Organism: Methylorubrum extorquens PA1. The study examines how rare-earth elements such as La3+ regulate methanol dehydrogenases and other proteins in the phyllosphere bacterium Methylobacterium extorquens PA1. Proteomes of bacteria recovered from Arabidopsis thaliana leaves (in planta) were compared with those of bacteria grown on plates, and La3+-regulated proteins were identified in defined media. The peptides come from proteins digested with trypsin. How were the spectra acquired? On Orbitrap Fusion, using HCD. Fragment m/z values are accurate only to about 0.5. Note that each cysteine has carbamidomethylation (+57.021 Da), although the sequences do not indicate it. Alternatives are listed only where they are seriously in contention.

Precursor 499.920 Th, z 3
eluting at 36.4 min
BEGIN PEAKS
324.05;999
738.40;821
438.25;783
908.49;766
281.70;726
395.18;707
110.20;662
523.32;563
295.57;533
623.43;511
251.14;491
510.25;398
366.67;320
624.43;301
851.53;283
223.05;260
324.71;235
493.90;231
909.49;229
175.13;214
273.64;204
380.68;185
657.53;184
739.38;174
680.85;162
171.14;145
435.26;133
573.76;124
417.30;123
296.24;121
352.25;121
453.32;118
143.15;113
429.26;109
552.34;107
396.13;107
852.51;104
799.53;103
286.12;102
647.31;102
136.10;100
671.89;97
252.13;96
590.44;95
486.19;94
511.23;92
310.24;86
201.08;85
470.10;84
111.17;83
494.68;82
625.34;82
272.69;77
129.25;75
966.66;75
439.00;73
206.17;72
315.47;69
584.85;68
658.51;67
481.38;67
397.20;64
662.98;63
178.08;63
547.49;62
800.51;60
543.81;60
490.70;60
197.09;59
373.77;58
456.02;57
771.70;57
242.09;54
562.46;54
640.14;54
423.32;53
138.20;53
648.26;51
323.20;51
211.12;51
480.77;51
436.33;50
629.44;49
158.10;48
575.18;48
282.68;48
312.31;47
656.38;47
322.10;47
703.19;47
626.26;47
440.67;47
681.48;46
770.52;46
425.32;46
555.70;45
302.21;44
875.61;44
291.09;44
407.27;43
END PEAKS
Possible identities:
1. HLTTHGLDIDGYR - 99%
PTMs: none
Theoretical neutral mass: 1496.7372 Da
Explained intensity: 63%
Backbone bonds with an ion: 11 of 12
Order taken from the database: G11-Y12
Fragment annotation: imm. H (110.20), imm. Y (136.10), y1-NH3 (158.10), y1 (175.13), b2 (251.14), b5²⁺ (295.57), b6²⁺ (324.05), b3 (352.25), b7²⁺ (380.68), y3 (395.18), y3 13C (396.13), b8-H2O²⁺ (429.26), b4-H2O (435.26), b4-H2O 13C (436.33), b8²⁺ (438.25), b4 (453.32), precursor-H2O³⁺ (493.90), y4 (510.25), y4 13C (511.23), y9²⁺ (523.32), b10²⁺ (552.34), y10²⁺ (573.76), b5 (590.44), y5 (623.43), b6 (647.31), b6 13C (648.26), y12-H2O²⁺ (671.89), y12²⁺ (680.85), y6 (738.40), y6 13C (739.38), y7 (851.53), y7 13C (852.51), b8 (875.61), y8 (908.49), y8 13C (909.49)